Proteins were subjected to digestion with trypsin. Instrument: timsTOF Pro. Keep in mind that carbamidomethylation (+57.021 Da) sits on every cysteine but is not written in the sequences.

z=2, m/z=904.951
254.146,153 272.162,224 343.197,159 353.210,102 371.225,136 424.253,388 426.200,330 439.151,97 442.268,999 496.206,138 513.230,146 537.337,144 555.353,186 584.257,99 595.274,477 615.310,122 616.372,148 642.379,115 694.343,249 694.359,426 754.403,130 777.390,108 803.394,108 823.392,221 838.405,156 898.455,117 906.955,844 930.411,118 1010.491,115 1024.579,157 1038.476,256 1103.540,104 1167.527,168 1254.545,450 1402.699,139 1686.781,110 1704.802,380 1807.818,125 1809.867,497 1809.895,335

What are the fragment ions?
496.206: y_4, 595.274: y_5 +V, 694.343: y_6 +V, 823.392: y_7 +E, 1038.476: y_9 +TN, 1167.527: y_10 +E, 584.257: y_10++, 1254.545: y_11 +S, 272.162: b_3 +ASL, 343.197: b_4 +A, 442.268: b_5 +V, 555.353: b_6 +L, 642.379: b_7 +S, 1402.699: y_13-CH4SO, 254.146: b_3-H2O, 424.253: b_5-H2O, 537.337: b_6-H2O

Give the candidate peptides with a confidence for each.
ASLAVLSETNEVVM[Oxidation]DSK
Confidence in the match: high